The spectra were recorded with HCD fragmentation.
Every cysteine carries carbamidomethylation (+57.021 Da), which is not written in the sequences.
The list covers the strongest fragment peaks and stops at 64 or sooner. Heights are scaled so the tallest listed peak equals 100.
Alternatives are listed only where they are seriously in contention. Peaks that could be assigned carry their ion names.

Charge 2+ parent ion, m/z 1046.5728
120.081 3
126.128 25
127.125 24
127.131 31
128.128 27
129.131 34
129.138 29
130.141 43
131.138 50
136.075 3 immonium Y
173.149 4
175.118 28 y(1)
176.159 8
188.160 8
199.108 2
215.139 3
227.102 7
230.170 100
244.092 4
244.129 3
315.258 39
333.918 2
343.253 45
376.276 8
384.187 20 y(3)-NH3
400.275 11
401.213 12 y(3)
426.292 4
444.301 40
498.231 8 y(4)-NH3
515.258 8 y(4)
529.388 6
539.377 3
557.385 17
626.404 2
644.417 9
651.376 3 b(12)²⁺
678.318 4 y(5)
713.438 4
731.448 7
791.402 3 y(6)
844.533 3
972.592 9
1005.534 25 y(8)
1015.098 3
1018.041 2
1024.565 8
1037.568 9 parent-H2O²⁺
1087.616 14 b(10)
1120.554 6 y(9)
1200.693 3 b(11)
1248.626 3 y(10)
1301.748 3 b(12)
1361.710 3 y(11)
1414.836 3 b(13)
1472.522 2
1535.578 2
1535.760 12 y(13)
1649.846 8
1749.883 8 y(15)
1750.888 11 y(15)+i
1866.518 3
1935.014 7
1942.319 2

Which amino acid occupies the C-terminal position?
Arginine, R.

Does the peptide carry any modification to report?
No, none to report.

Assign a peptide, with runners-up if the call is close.
1. TKITISSLQDLTLYNPER (0.90)

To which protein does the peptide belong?
Insulin-like growth factor 2 mRNA-binding protein 1 (IGF2BP1, Q9NZI8), residues 308 to 325.

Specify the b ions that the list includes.
b10, b11, b12 and b13.

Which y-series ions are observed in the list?
y1, y3, y4, y5, y6, y8, y9, y10, y11, y13 and y15.

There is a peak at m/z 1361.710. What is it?
The identity of the m/z 1361.710 peak is y(11): the last 11 residues (LQDLTLYNPER), charge 1+.